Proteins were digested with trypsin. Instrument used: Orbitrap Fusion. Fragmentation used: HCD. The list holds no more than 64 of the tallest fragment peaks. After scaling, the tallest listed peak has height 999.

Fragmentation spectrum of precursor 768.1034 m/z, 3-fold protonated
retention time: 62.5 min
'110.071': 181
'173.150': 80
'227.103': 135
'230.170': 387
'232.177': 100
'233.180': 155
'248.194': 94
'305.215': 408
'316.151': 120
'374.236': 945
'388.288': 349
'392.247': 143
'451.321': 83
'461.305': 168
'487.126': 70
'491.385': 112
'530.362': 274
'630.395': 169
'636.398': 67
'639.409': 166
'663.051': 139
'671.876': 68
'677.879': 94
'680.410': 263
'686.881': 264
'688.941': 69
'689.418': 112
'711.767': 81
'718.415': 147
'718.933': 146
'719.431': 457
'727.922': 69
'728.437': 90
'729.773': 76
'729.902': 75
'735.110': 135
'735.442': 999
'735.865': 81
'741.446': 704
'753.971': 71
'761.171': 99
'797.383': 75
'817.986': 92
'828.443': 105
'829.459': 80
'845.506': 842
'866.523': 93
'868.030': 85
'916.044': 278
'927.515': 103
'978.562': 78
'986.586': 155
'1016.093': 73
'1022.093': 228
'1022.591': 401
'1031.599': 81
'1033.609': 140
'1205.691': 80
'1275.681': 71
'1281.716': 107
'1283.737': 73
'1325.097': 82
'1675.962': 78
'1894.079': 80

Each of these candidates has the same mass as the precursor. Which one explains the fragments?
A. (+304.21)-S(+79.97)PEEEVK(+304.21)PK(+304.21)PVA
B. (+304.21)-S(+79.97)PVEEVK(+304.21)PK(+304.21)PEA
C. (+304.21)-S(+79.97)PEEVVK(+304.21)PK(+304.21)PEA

B, i.e. (+304.21)-S(+79.97)PVEEVK(+304.21)PK(+304.21)PEA. Count the b and y ions that match: 1 for A, 7 for B and 5 for C.

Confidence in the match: 99%
Labelled peaks: 305.22 [tag ion], 316.15 [y3], 639.41 [y6²⁺], 680.41 [b7-H3PO4²⁺], 688.94 [y7²⁺], 735.44 [parent-H3PO4³⁺], 797.38 [b4], 817.99 [y9²⁺], 828.44 [b5-H3PO4], 845.51 [y5], 916.04 [y11²⁺], 927.52 [b6-H3PO4], 986.59 [int PVEEVK(+304.21)], 1033.61 [b10-H2O²⁺]